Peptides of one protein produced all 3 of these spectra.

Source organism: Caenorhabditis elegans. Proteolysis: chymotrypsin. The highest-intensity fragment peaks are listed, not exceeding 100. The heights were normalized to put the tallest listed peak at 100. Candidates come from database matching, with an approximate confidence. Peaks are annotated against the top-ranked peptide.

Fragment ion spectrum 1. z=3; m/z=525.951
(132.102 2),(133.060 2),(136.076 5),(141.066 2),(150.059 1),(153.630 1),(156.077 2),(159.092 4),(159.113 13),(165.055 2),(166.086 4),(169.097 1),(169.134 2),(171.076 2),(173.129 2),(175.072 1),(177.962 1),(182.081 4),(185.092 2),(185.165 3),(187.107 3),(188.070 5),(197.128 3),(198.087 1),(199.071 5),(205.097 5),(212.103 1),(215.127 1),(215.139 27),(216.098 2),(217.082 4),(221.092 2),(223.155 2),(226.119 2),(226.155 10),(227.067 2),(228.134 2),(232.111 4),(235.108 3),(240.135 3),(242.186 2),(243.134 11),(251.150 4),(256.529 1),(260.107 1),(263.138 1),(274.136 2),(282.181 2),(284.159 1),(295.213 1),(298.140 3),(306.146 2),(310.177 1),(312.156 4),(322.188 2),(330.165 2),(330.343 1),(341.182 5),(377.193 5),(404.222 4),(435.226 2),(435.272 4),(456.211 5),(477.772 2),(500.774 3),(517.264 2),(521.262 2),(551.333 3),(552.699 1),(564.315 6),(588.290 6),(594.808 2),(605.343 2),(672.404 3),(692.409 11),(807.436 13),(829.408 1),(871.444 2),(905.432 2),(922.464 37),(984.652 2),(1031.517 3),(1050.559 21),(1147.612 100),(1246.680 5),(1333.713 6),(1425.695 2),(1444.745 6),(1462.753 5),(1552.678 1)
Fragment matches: y1+ +F (166.09), y3+ +RL (435.27), y4+ +E (564.32), y5+ +K (692.41), y6+ +D (807.44), y6++ (404.22), y7+ +D (922.46), y8+ +K (1050.56), y9+ +P (1147.61), y10+ +V (1246.68), y11+ +S (1333.71), y12+ +E (1462.75), b2+ +LE (243.13), b3+ +S (330.17), y7-NH3+ (905.43), y12-H2O+ (1444.75), b3-H2O+ (312.16), a2+ (215.14), int(SV-CO) (159.11), int(SV-H2O) (169.10), int(VP-CO) (169.13), int(SV) (187.11), int(VP) (197.13), int(ES-H2O) (199.07), int(ES) (217.08), int(PK) (226.16), int(SVP) (284.16), int(PKD) (341.18), int(PKDD) (456.21)
Likeliest peptide: LESVPKDDKERLF [confident, 99%]

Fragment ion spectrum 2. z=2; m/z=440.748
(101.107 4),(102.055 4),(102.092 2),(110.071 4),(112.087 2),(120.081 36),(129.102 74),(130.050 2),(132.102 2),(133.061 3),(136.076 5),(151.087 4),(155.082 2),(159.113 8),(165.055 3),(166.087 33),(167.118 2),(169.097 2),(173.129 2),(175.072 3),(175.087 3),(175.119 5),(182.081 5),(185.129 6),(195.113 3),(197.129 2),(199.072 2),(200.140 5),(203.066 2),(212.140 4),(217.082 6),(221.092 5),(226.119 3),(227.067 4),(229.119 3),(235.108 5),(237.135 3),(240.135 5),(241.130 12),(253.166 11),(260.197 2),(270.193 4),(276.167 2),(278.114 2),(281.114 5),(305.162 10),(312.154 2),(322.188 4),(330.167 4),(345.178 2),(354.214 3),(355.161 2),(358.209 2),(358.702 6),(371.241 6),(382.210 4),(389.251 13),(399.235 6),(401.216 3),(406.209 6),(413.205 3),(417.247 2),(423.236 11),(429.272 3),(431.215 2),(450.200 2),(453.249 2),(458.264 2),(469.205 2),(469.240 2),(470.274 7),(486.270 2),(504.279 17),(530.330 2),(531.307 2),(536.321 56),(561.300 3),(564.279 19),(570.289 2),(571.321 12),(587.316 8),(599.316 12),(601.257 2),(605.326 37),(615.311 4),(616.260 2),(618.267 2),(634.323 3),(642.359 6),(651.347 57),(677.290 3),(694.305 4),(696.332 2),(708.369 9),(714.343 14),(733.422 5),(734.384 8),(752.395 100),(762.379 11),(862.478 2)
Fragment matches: y1+ +F (166.09), y2+ +R (322.19), y3+ +T (423.24), y4+ +L (536.32), y5+ +D (651.35), y6+ +T (752.40), b3+ +KTD (345.18), b4+ +L (458.26), b6++ +TR (358.21), y2-NH3+ (305.16), y3-NH3+ (406.21), y5-NH3+ (634.32), y6-H2O+ (734.38), b2-H2O+ (212.14), a1+ (101.11), int(TD-H2O) (199.07), int(TD) (217.08), int(DL) (229.12), int(TDL-H2O) (312.15), int(TDL) (330.17), int(LTR) (371.24), int(TDLT) (431.22), int(DLTR) (486.27), Imm-R-NH3 (112.09), Imm-F (120.08)
Likeliest peptide: KTDLTRF [confident, 99%]

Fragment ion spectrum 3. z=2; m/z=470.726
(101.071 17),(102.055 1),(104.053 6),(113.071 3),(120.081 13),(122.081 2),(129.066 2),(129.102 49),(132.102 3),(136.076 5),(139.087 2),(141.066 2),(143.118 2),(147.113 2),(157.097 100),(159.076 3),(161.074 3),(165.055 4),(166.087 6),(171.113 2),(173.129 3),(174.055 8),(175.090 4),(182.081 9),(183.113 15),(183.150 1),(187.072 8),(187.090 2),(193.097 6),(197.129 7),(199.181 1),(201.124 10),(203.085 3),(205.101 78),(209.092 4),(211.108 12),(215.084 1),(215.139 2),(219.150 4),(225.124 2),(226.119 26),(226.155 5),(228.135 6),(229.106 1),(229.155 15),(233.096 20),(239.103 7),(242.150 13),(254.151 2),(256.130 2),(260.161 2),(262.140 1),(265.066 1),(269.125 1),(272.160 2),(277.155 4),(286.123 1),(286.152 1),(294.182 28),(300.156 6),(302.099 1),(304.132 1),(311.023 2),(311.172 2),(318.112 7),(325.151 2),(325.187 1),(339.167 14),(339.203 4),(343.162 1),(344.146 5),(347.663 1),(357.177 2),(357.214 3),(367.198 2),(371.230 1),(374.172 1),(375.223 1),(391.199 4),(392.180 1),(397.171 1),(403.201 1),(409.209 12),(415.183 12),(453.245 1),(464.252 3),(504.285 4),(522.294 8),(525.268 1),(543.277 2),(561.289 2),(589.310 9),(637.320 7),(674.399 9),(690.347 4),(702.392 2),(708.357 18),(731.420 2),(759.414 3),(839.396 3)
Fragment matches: y1+ +F (166.09), y2+ +K (294.18), y3+ +D (409.21), y4+ +L (522.29), y5+ +D (637.32), y6+ +A (708.36), y7+ +M (839.40), b2+ +TM (233.10), b3+ +A (304.13), y2-NH3+ (277.16), y3-H2O+ (391.20), y3-NH3+ (392.18), y4-H2O+ (504.29), y6-H2O+ (690.35), b2-H2O+ (215.08), b3-H2O+ (286.12), a2+ (205.10), int(ADL) (300.16), int(MAD) (318.11), int(DLD) (344.15), int(LDK) (357.21), int(ADLD) (415.18), Imm-M (104.05), Imm-F (120.08)
Likeliest peptide: TMADLDKF [confident, 99%]

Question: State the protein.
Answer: Mitochondrial import receptor subunit tomm-70 (tomm-70, Q02335).

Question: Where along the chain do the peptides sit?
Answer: KTDLTRF (207-213), TMADLDKF (311-318), LESVPKDDKERLF (319-331).

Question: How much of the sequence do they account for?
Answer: They cover 28 of 569 residues (5%).